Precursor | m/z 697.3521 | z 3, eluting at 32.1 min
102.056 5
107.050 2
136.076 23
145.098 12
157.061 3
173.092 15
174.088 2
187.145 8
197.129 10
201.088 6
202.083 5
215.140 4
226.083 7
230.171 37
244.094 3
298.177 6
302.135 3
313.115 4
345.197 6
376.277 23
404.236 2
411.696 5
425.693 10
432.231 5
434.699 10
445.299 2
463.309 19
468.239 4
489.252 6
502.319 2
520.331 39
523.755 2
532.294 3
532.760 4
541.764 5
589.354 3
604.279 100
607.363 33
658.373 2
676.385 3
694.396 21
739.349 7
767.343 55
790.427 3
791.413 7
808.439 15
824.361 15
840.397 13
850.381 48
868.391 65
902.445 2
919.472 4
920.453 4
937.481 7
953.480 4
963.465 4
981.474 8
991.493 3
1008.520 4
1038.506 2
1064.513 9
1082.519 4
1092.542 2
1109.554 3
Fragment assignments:
ion	m/z
y1	376.277
y2	463.309
y3	520.331
y4	607.363
y5	694.396
y6	808.439
y7	937.481
y8	1008.520
b1	345.197
b2	432.231
b3	489.252
b4	604.279
b5	767.343
b6	868.391
b7	981.474
b8	1082.519
y2-H2O	445.299
y3-H2O	502.319
y4-H2O	589.354
y5-H2O	676.385
y6-H2O	790.427
y6-NH3	791.413
y7-H2O	919.472
y7-NH3	920.453
y8-NH3	991.493
y9-NH3	1092.542
b6-H2O	850.381
b7-H2O	963.465
b8-H2O	1064.513
a2	404.236
a5	739.349
a6	840.397
a7	953.480
internal TA-CO	145.098
internal TA	173.092
internal NS-CO	174.088
internal TI-CO	187.145
internal TI-H2O	197.129
internal AE	201.088
internal NS	202.083
internal TI	215.140
internal EN-H2O	226.083
internal EN	244.094
internal TAE	302.135
imm E	102.056
imm Y	136.076
tag ion	230.171
Best hit: [TMT6plex]-DSGDYTITAENSSGSK[TMT6plex]
Probability correct: 99%
Formula: C81[13C]8H142N20[15N]2O35
Precursor error: +6.1 ppm
Share of listed intensity explained: 89%
Cleavages seen: 15 of 15
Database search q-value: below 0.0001
Protein: Titin (Ttn, A2ASS6)
Position in protein: 21151-21166
Protein's organism: Mus musculus
Observed mass: 2089.034 Da
Stretches of unproven order: none

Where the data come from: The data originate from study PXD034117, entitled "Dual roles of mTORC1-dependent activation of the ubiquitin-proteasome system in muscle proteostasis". The sample was prepared from Mus musculus. Conditions of this sample: material: skeletal muscle. Enzyme: trypsin. Source instrument: Q Exactive HF.